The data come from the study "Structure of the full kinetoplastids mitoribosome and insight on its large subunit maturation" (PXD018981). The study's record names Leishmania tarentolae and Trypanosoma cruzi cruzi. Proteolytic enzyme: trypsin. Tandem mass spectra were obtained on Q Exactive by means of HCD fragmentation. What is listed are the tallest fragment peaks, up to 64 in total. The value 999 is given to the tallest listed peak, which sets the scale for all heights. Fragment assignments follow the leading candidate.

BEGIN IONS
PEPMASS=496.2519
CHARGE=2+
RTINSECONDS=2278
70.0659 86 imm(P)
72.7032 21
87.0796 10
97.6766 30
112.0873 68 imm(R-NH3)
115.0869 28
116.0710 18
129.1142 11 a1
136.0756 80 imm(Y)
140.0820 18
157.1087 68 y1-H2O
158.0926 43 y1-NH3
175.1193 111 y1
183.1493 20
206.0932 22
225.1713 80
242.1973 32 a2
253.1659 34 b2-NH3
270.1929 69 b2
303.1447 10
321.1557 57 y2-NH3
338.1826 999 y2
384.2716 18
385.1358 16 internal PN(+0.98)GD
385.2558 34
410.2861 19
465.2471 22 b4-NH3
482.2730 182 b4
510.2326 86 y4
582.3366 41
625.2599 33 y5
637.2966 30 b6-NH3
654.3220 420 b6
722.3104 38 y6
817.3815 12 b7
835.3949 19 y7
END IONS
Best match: RLPN(+0.98)GDYR [99%]
Modifications: deamidation on N4 | Theoretical neutral mass: 990.4883 Da | Explained intensity: 87% | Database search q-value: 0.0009 | Measured neutral mass: 990.489 Da